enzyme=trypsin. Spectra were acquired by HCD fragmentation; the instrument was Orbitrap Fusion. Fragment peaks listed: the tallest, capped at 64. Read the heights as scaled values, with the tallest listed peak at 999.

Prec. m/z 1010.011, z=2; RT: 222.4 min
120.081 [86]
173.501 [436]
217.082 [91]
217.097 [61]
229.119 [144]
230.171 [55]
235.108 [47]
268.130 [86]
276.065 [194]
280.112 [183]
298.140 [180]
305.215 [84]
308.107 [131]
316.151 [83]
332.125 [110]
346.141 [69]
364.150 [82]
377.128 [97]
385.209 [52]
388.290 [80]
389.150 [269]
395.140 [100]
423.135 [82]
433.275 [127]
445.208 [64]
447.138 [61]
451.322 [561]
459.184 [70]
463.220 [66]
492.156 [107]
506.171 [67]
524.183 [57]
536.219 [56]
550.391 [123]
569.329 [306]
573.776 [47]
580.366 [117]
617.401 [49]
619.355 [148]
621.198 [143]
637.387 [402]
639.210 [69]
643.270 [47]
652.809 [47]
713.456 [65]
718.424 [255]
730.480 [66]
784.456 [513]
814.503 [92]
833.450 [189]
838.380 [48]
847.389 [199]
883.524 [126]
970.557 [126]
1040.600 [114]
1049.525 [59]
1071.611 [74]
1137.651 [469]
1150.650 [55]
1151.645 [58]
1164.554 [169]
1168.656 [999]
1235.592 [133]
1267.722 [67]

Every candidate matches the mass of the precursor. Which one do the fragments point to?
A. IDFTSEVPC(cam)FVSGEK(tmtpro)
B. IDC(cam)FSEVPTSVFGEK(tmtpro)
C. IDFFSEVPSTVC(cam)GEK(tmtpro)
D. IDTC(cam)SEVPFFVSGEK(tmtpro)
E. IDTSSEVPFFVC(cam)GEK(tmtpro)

Answer B: IDC(cam)FSEVPTSVFGEK(tmtpro).

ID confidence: very high, 99%
Peak identities: 1168.656 is y8, 451.322 is y1, 784.456 is y4, 637.387 is y3, 389.150 is b3, 298.140 is internal-SEV-H2O, 229.119 is b2, 970.557 is y6, 883.524 is y5, 580.366 is y2, 395.140 is internal-C(cam)FS, 377.128 is internal-C(cam)FS-H2O, 120.081 is F immonium, 305.215 is cleaved tag, 316.151 is internal-SEV, 364.150 is internal-FSE, 423.135 is internal-DC(cam)F, 1071.611 is y7, 346.141 is internal-FSE-H2O, 1267.722 is y9, 463.220 is internal-FSEV, 1151.645 is y8-H2O iso1, 524.183 is internal-C(cam)FSE, 536.219 is b4, 1150.650 is y8-H2O, 385.209 is internal-VPTS